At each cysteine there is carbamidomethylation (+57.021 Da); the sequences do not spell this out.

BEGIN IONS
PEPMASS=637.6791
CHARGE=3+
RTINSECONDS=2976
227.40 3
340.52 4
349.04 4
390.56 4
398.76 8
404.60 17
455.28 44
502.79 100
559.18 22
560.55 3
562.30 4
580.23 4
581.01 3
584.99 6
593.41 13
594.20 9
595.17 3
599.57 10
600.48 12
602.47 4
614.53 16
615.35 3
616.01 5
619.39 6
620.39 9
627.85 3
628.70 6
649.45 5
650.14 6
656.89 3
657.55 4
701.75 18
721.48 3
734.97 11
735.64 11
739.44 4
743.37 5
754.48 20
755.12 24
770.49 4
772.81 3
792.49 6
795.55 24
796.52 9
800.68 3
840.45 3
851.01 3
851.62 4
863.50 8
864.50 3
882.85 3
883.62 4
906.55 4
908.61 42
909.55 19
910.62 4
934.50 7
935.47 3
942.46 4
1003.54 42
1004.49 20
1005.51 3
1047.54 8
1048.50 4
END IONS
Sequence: RLPTMPVLPYEPIPCK
Confidence: 99%
PTMs: only the fixed ones | Calculated monoisotopic mass: 1910.0158 Da | Precursor error: -0.2 ppm | Share of listed intensity explained: 39% | Bond coverage: 6 of 15 | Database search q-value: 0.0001 | Protein: Protein transport protein SEC23 (CHLRE_03g180850v5, A8JH39) | Residues: 42-57
Fragment matches:
| m/z | ion |
|---|---|
| 908.61 | b8 |
| 1003.54 | y8 |
| 795.55 | b7 |
| 559.18 | y9^2 |
| 1004.49 | y8 isotope |
| 754.48 | b13^2 |
| 909.55 | b8 isotope |
| 404.60 | y3 |
| 614.53 | y5 |
| 599.57 | b5 or y10-18^2 |
| 796.52 | b7 isotope |
| 584.99 | b10^2 |
| 649.45 | b11^2 |
| 743.37 | y6 |
| 906.55 | y7 |
| 615.35 | y5 isotope |

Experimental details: The analysed material came from Chlamydomonas reinhardtii. Experimental condition: run type: fraction series; material: whole cells; fraction: 50. Digestion protease: trypsin. Fragmentation was done with CID. Fragment tolerance: 0.5 m/z.